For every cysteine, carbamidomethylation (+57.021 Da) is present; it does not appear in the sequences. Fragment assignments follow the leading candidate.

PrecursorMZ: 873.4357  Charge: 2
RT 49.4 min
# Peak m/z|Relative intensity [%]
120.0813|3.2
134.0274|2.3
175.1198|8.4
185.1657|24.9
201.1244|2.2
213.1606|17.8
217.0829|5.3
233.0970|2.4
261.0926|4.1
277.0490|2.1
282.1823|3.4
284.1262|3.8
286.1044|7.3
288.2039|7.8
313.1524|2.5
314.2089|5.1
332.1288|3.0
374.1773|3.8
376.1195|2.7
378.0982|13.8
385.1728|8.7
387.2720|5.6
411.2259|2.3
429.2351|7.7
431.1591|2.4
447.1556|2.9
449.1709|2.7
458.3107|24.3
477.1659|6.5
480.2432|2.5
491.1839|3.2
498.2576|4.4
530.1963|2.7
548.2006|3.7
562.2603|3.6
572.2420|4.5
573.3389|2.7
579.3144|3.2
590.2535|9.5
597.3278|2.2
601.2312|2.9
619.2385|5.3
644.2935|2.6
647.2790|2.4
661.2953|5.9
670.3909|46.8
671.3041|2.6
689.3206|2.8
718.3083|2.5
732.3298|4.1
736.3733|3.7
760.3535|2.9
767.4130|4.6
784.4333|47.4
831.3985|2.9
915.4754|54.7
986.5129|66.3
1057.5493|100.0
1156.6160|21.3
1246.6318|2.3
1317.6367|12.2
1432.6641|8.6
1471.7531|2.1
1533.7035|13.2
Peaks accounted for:
m/z 175.1198: y1
m/z 288.2039: y2
m/z 387.2720: y3
m/z 458.3107: y4
m/z 573.3389: y5
m/z 670.3909: y6
m/z 784.4333: y7
m/z 915.4754: y8
m/z 986.5129: y9
m/z 1057.5493: y10
m/z 1156.6160: y11
m/z 213.1606: b2
m/z 314.2089: b3
m/z 429.2351: b4
m/z 767.4130: y7-NH3
m/z 411.2259: b4-H2O
m/z 185.1657: a2
m/z 201.1244: VT internal
m/z 217.0829: TD internal
m/z 284.1262: PDA internal
Peptide call: LVTDCVAAMNPDAVLR isolated at M+1
Confidence: 0.90
Runners-up: none in contention
Modified residues: only the fixed ones
Chemical formula: C73H125N21O24S2
Calculated monoisotopic mass: 1743.8648 Da
Intensity explained: 70%
Bond coverage: 14 of 15
Neutral mass: 1744.857 Da (M+1 peak)

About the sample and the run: The sample under study is from Homo sapiens. The peptides come from proteins digested with trypsin. Fragmentation was carried out by HCD.